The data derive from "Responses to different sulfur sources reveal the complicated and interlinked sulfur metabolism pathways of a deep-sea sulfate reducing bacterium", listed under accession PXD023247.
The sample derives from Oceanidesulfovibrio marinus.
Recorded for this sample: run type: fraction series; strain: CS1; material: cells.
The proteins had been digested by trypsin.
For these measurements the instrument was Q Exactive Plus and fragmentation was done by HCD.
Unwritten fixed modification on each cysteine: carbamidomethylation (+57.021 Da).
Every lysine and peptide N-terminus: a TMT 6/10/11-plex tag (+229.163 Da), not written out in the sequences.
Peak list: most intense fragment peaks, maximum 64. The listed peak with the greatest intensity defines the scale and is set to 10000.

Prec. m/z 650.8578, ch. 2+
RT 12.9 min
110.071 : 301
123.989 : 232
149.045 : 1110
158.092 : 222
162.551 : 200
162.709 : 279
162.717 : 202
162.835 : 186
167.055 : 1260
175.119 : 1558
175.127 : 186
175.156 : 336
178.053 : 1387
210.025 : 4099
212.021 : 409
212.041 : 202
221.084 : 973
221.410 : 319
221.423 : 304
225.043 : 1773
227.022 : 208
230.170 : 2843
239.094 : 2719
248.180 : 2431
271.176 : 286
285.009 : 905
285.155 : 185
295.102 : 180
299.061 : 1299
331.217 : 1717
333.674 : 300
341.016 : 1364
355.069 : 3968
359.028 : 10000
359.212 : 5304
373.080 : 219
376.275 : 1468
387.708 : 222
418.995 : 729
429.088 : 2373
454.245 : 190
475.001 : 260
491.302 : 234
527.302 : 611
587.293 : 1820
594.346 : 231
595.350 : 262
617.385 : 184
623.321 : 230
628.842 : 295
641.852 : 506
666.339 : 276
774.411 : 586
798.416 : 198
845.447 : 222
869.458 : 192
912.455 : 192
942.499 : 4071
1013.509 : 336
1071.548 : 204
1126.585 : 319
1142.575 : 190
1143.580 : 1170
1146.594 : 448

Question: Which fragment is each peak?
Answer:
175.119,y1
774.411,y8
387.708,y8^2
845.447,y9
942.499,y10
359.212,b1
527.302,b3
798.416,b6
912.455,b8
1013.509,b9
1126.585,b10
158.092,y1-NH3
271.176,y2-NH3
331.217,a1
641.852,parent-H2O^2
230.170,whole tag

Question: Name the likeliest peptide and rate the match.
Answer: EPAPSSGGTIR (confidence 99%)

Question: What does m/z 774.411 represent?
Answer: The peak at m/z 774.411 comes from y8, that is, the last 8 residues (PSSGGTIR), charge 1+.

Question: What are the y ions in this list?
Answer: y1, y8, y9 and y10.

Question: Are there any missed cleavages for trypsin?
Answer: Zero missed sites.

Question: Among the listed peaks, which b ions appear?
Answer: b1, b3, b6, b8, b9 and b10.